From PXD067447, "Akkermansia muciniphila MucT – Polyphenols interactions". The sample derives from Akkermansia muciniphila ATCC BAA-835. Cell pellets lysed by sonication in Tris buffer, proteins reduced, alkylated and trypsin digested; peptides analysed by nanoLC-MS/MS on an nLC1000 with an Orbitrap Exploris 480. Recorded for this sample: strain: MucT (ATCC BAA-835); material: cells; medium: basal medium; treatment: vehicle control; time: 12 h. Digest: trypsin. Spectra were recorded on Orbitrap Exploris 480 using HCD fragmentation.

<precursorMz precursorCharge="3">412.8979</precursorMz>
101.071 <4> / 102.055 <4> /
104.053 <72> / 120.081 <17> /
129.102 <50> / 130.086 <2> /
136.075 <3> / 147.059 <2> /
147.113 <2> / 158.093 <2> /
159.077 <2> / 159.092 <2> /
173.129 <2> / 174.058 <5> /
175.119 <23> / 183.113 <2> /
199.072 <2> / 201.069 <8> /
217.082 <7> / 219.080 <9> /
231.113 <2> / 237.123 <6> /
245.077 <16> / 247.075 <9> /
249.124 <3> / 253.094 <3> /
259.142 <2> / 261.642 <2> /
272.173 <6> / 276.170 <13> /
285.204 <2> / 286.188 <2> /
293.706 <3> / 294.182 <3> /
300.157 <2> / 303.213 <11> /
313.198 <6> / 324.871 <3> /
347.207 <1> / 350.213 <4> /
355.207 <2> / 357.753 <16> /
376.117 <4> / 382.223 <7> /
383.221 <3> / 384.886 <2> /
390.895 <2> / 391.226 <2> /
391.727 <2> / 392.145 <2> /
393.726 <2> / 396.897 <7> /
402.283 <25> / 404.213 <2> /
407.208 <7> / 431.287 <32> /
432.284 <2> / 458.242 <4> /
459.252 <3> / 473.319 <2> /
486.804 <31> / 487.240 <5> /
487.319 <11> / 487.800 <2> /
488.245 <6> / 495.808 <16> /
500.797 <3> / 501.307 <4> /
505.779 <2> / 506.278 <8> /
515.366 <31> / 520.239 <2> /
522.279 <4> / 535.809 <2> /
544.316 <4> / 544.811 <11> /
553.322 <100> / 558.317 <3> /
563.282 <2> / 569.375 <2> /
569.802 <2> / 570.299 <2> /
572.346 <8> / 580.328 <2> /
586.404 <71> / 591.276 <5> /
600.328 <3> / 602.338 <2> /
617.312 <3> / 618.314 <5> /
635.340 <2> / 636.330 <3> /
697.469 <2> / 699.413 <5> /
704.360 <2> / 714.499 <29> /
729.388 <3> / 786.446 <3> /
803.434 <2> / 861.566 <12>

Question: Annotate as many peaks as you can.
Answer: {"175.119": "y1", "303.213": "y2", "402.283": "y3", "515.366": "y4", "586.404": "y5", "293.706": "y5 2+", "714.499": "y6", "357.753": "y6 2+", "861.566": "y7", "431.287": "y7 2+", "495.808": "y8 2+", "553.322": "y9 2+", "247.075": "b2", "376.117": "b3", "158.093": "y1-NH3", "285.204": "y2-H2O", "286.188": "y2-NH3", "569.375": "y5-NH3", "697.469": "y6-NH3", "486.804": "y8-H2O 2+", "544.316": "y9-H2O 2+", "544.811": "y9-NH3 2+", "219.080": "a2", "217.082": "int. DE-CO", "245.077": "int. DE", "276.170": "int. FK", "347.207": "int. FKA", "392.145": "int. DEF", "520.239": "int. DEFK", "102.055": "imm. E", "104.053": "imm. M", "120.081": "imm. F"}

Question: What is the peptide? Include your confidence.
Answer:
1) MDEFKALVKR [99%]